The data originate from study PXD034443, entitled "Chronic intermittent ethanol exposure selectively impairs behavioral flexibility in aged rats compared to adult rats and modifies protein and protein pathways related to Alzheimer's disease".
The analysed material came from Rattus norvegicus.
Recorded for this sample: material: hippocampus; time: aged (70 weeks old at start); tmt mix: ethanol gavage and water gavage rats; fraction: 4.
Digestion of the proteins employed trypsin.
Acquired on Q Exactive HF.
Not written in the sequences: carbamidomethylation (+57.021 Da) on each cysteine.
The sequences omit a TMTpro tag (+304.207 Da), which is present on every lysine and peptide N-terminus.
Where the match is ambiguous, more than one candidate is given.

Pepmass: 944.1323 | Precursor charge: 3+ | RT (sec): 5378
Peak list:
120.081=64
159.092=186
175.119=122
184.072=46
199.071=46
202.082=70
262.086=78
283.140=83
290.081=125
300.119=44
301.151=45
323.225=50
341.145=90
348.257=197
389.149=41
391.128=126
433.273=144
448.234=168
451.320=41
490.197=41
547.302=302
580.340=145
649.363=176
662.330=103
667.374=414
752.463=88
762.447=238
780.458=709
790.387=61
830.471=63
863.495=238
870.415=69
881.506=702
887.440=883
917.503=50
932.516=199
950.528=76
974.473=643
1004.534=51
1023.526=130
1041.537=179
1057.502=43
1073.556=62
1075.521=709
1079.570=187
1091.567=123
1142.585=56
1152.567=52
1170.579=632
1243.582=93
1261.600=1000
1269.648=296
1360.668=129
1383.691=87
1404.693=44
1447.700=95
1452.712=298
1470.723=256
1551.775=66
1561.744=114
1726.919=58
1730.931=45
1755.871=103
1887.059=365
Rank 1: QFSITCEVNSVWTSPQDVCIR (0.99)
Molecular formula: C116[13C]7H193N31[15N]2O39S2 | Theoretical neutral mass: 2829.3750 Da | Error: +0.0 ppm | Cleavages seen: 19 of 20 | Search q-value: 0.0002 | Order taken from the database: C19-I20
Annotated peaks: 1261.600: y10; 887.440: y7; 1075.521: y9; 780.458: b4; 881.506: b5; 974.473: y8; 1170.579: b7; 667.374: b3; 547.302: y4; 1452.712: b10-18; 1269.648: b8; 1470.723: b10; 762.447: b4-18; 863.495: b5-18; 159.092: imm W; 1041.537: b6; 649.363: b3-18; 448.234: y3; 580.340: b2; 433.273: b1; 1023.526: b6-18; 1360.668: y11; 391.128: int TCE; 290.081: int CE; 175.119: y1; 1561.744: y13; 662.330: y5; 1755.871: b12; 1447.700: y12; 1243.582: y10-18; 341.145: int PQD; 752.463: a4; 1383.691: b9; 283.140: int VNS-18; 262.086: int TC; 202.082: int NS; 870.415: y7-17; 1551.775: b11-18; 120.081: imm F; 790.387: y6; 1142.585: a7; 1152.567: b7-18; 184.072: int NS-18; 301.151: int VNS; 1057.502: y9-18; 389.149: int CEV; 490.197: int TCEV